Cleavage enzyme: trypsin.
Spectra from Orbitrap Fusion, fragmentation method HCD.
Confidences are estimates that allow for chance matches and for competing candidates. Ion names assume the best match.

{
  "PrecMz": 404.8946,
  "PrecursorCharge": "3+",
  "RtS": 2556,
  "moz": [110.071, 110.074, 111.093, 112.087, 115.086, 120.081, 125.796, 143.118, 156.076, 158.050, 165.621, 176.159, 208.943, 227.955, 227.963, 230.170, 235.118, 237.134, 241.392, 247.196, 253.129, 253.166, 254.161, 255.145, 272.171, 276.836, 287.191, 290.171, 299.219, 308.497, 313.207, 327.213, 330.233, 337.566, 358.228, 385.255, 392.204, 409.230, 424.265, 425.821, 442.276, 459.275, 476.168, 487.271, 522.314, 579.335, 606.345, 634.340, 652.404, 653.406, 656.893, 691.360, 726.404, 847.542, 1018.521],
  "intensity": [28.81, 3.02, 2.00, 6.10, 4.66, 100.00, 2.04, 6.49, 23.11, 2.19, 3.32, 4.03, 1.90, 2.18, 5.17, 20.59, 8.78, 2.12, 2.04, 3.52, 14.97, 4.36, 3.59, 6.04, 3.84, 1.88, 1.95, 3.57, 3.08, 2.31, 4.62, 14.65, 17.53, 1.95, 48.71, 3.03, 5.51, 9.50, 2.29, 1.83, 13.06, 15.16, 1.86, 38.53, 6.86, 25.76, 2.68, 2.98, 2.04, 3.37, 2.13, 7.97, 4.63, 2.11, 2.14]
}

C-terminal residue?
H, that is, histidine.

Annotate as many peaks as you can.
156.08 (y1 +H); 253.13 (y2 +P); 409.23 (y3 +R); 522.31 (y4 +I); 579.34 (y5 +G); 290.17 (y5++); 726.40 (y6 +F); 358.23 (b1 +(tmt)-Q); 487.27 (b2 +E); 634.34 (b3 +F); 691.36 (b4 +G); 235.12 (y2-H2O); 392.20 (y3-NH3); 330.23 (a1); 459.28 (a2); 606.35 (a3); 254.16 (int. RP); 327.21 (int. GIR); 424.27 (int. GIRP); 110.07 (immonium H); 112.09 (immonium R-NH3); 120.08 (immonium F); 230.17 (whole tag)

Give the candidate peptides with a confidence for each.
(tmt)-QEFGIRPH (prob. 0.99)

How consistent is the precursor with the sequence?
The calculated m/z is 404.8944, so the error is +0.5 ppm.

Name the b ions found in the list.
b1, b2, b3 and b4.

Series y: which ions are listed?
y1, y2, y3, y4, y5 and y6.